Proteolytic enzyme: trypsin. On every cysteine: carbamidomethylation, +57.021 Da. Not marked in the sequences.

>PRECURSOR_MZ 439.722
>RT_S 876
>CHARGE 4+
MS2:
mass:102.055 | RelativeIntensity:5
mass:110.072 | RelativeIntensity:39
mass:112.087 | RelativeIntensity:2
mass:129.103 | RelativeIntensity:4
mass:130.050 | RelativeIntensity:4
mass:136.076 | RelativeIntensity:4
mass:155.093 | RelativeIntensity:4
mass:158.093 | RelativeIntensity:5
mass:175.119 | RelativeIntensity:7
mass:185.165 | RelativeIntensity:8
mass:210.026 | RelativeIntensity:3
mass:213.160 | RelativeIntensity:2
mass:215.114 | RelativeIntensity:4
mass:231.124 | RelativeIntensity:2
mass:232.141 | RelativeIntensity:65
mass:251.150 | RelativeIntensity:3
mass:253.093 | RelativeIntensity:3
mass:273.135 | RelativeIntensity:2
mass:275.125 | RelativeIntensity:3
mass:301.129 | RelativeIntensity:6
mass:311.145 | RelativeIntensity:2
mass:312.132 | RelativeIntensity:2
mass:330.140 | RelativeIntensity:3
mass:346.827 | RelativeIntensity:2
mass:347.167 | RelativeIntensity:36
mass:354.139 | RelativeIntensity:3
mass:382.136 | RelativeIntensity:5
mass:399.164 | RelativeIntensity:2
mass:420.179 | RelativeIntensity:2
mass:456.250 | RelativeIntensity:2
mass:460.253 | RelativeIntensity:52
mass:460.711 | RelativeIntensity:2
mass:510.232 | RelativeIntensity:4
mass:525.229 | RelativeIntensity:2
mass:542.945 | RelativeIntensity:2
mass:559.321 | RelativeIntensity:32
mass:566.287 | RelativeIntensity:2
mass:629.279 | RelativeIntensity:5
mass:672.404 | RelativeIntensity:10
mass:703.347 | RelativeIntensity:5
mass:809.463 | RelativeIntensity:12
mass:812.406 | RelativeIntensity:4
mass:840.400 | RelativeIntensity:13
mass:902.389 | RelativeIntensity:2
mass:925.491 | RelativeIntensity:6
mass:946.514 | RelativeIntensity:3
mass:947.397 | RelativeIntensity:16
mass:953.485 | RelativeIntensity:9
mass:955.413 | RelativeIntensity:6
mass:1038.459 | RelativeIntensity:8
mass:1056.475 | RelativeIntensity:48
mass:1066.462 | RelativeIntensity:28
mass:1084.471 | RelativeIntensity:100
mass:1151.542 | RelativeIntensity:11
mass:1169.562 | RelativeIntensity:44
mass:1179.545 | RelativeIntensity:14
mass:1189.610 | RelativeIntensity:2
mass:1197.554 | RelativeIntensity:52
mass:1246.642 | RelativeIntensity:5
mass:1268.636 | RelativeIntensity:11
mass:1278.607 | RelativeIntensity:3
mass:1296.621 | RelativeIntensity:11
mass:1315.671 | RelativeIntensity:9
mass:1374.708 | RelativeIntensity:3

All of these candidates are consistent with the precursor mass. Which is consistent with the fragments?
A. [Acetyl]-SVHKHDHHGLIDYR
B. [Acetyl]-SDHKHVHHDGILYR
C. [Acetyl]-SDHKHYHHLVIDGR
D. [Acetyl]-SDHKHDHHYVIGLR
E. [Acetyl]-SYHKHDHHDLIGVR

Choice C, [Acetyl]-SDHKHYHHLVIDGR.

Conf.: 0.99
Identified fragments:
102.055  a1
110.072  imm(H)
112.087  imm(R-NH3)
130.050  b1
136.076  imm(Y)
158.093  y1-NH3
175.119  y1
185.165  internal LV-CO
213.160  internal LV
215.114  y2-NH3
232.141  y2
251.150  internal HL
253.093  internal DH
273.135  internal HY-CO
275.125  internal HH
301.129  internal HY
330.140  y3-NH3
347.167  y3
354.139  a3
382.136  b3
460.253  y4
510.232  b4
542.945  y13^3
559.321  y5
566.287  internal HKHY
629.279  b5-H2O
672.404  y6
809.463  y7
946.514  y8
1056.475  a8
1066.462  b8-H2O
1084.471  b8
1169.562  a9
1179.545  b9-H2O
1197.554  b9
1246.642  y10
1268.636  a10
1278.607  b10-H2O
1296.621  b10